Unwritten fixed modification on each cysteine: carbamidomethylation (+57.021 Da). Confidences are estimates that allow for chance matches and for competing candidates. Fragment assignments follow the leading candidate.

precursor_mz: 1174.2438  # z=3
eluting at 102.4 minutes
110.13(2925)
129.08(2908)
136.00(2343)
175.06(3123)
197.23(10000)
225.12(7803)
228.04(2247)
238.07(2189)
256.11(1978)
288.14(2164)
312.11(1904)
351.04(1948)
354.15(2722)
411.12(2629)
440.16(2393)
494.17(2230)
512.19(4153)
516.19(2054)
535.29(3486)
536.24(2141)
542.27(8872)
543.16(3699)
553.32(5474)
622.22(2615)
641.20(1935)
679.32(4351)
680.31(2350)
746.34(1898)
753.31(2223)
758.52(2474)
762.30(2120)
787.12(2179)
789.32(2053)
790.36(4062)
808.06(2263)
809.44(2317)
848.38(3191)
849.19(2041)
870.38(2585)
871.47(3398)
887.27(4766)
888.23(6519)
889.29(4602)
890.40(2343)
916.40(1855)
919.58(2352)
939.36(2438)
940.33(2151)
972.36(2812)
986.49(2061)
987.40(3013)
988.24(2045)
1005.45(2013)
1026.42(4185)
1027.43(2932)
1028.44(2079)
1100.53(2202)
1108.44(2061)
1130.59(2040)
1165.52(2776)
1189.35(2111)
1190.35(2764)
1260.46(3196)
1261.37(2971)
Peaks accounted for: y1 = 175.06 | y6 = 542.27 | y7 = 679.32 | y9 = 939.36 | y10 = 1026.42 | y12 = 1260.46 | y17++ = 871.47 | b2 = 225.12 | b3 = 354.15 | b4 = 411.12 | b5 = 512.19 | b8 = 916.40 | y2-H2O = 228.04 | y8-H2O = 790.36 | b5-H2O = 494.17 | a2 = 197.23 | imm(H) = 110.13 | imm(Y) = 136.00 | y6 13C = 543.16 | y7 13C = 680.31 | y10 13C = 1027.43 | y12 13C = 1261.37
Leading candidate: [Delta:H(2)C(2)]-VVEGTQFECLKDTFVGPTLIAYSMEHPGAAAR, 0.40

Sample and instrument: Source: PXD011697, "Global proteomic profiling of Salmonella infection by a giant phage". Source species: Salmonella phage SPN3US. Conditions of this sample: material: cells; medium: M9CA medium with glucose. Digestion: trypsin. The instrument was Orbitrap Fusion Lumos. MS2 resolution: low (0.5 m/z tolerance).